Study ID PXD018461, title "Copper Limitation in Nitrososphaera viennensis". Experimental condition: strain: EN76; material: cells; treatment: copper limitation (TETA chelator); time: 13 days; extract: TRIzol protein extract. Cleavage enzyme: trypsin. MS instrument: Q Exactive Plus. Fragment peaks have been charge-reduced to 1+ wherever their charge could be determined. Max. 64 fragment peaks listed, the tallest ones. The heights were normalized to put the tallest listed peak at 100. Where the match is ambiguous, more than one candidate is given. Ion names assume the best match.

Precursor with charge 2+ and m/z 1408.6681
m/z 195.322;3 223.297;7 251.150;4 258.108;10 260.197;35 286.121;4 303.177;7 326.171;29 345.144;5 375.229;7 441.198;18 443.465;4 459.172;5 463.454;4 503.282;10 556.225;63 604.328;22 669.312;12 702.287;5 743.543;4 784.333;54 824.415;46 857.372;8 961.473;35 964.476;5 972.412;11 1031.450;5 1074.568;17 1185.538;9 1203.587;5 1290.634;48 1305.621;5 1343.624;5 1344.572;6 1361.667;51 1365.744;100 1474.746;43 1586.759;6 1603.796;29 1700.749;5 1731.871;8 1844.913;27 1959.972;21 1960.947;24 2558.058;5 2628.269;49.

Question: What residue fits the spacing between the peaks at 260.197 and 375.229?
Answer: The two peaks differ by 115.032; this matches aspartate (D), residue mass 115.027.

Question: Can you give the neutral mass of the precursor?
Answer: 2815.322 Da = 2 × (m/z − 1.00728).

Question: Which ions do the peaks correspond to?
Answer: 260.197: y2 | 375.229: y3 | 503.282: y5 | 604.328: y6 | 824.415: y8 | 961.473: y9 | 1074.568: y10 | 1203.587: y11 | 1290.634: y12 | 1361.667: y13 | 1474.746: y14 | 1603.796: y15 | 1731.871: y16 | 1844.913: y17 | 1959.972: y18 | 2628.269: y24 | 286.121: b3 | 857.372: b8 | 972.412: b9 | 1586.759: y15-NH3 | 1305.621: y24-H2O++ | 251.150: int LH | 258.108: int QE | 326.171: int PLD | 441.198: int PLDD | 459.172: int LDDD | 556.225: int PLDDD | 669.312: int PLDDDI

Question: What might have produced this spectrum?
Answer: GMPLDDDIDLQELASELHGYTGADIK
Estimated confidence: 0.99

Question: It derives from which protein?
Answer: AAA family ATPase, CDC48 subfamily (cdc48-1, A0A060HGR4), residues 370 to 395.